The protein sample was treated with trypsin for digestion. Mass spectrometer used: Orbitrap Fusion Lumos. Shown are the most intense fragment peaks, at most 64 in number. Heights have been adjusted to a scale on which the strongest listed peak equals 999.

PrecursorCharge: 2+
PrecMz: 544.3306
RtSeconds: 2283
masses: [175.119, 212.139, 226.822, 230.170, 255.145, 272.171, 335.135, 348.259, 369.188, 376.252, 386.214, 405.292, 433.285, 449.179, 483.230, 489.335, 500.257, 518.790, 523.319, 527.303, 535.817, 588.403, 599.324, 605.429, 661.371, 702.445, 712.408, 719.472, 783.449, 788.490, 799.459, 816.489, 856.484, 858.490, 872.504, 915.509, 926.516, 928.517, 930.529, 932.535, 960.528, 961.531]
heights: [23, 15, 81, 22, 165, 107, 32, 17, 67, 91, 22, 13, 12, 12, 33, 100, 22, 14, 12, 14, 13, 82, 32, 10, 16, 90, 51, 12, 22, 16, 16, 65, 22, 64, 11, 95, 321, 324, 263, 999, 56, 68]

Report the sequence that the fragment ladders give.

Neutral precursor mass: 1086.647 Da, from m/z 544.3306 at charge 2+.

y ladder (C-terminus first), start = water + proton (19.018):
y1 175.119: +156.101 = R
y2 272.171: +97.052 = P
y3 386.214: +114.043 = N
y4 500.257: +114.043 = N
y5 599.324: +99.067 = V
y6 712.408: +113.084 = L/I
From the last y ion up to MH+: 375.25 = A with the terminal +304.21

b series read N-terminus first; origin at a proton (1.007):
b1 376.252: +375.245 = A with the terminal +304.21
b2 489.335: +113.083 = L/I
b3 588.403: +99.068 = V
b4 702.445: +114.042 = N
b5 816.489: +114.044 = N
Taking water and the last b ion from MH+ leaves 253.15 = a mass that would fit P + R

The sequence assigned to this spectrum is [TMTpro]-ALVNNPR, and its computed mass is 1086.647 Da. The masses do not tell L from I, so that choice is not read from the ladders.

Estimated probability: 99%
Fragment matches:
- y1, 175.119
- y2, 272.171
- y3, 386.214
- y4, 500.257
- y5, 599.324
- y6, 712.408
- b1, 376.252
- b2, 489.335
- b3, 588.403
- b4, 702.445
- b5, 816.489
- y2-NH3, 255.145
- y3-NH3, 369.188
- y4-NH3, 483.230
- b5-NH3, 799.459
- a1, 348.259
- a5, 788.490
- precursor-NH3²⁺, 535.817